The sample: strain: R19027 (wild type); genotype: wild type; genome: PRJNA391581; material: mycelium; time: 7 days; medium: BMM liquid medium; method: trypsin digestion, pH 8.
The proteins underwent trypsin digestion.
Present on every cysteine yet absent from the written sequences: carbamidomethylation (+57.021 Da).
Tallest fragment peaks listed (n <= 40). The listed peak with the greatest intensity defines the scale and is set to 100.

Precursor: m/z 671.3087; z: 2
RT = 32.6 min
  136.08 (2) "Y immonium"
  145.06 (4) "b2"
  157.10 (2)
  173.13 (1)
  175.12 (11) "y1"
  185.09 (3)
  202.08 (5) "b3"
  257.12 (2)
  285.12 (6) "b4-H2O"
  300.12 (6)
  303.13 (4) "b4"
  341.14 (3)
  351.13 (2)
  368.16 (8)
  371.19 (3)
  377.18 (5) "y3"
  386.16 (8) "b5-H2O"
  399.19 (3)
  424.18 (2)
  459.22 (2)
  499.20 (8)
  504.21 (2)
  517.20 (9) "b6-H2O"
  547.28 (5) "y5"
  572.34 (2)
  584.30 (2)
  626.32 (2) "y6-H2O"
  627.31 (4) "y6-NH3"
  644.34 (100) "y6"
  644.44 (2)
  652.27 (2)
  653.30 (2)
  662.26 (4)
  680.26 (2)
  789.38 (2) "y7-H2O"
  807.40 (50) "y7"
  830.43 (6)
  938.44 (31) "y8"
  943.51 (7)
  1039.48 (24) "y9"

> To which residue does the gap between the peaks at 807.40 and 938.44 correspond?
Here the gap is 131.04, a match for methionine (M) with its residue mass of 131.04.

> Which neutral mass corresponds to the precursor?
1340.603 Da, obtained as 2 × (m/z − 1.00728).

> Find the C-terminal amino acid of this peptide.
The residue is arginine (R).

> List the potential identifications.
SGGTTMYPGLSDR
Estimated confidence: high, 99%

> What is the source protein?
Actin (SMACR_04416, A0A8S8ZT67), residues 300 to 312; number of other genes with the same peptide: 1.